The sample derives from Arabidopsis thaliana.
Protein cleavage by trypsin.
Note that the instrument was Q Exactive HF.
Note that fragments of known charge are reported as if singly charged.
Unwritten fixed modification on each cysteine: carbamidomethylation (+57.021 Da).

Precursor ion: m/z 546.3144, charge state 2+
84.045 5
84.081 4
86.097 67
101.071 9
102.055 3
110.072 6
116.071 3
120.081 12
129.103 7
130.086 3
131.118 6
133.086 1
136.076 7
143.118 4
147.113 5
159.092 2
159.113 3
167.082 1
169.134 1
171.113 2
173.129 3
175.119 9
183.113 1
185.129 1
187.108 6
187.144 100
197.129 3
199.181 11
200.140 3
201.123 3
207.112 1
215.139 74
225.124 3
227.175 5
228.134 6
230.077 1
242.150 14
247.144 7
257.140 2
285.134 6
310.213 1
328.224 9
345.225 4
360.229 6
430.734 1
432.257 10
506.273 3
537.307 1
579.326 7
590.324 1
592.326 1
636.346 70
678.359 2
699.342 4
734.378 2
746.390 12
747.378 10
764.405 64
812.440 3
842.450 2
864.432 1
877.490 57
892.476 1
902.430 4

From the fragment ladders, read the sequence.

The precursor ion at m/z 546.3144 carries charge 2+, so its neutral mass is 1090.614 Da.

y series, reading in from the C-terminus, initial value water plus a proton (19.018):
y1 175.119: +156.101 = R
y3 345.225: +170.106 = a gap, perhaps A + V, or G + L/I
y4 432.257: +87.032 = S
y5 579.326: +147.069 = F
y6 636.346: +57.020 = G
y7 764.405: +128.059 = Q
y8 877.490: +113.085 = L/I
Going from the last y ion to the whole peptide (MH+): 214.13 = a gap, perhaps L/I + T

Start at 1.007 (a proton) and follow the b series from the N-terminus:
b2 215.139: +214.132 = a gap, perhaps L/I + T
b3 328.224: +113.085 = L/I

Partial sequence: <214.132>LQGFS<170.106>R. Mass does not tell L from I, so L stands for either.

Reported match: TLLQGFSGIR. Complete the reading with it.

The gap of 214.132 is TL, calculated 214.132.
The gap of 170.106 is GI, calculated 170.106.
Calculated mass 1090.613 Da; observed 1090.614 Da.

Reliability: 99%
Fragment matches: 84.045 immonium Q-NH3; 86.097 immonium L/I; 101.071 immonium Q; 120.081 immonium F; 143.118 GI-CO internal; 171.113 GI internal; 175.119 y1; 187.144 a2; 197.129 b2-H2O; 199.181 LL-CO internal; 215.139 b2; 227.175 LL internal; 242.150 LQ internal; 310.213 b3-H2O; 328.224 b3; 345.225 y3; 430.734 y8-NH3²⁺; 432.257 y4; 537.307 p-H2O²⁺; 579.326 y5; 636.346 y6; 746.390 y7-H2O; 747.378 y7-NH3; 764.405 y7; 877.490 y8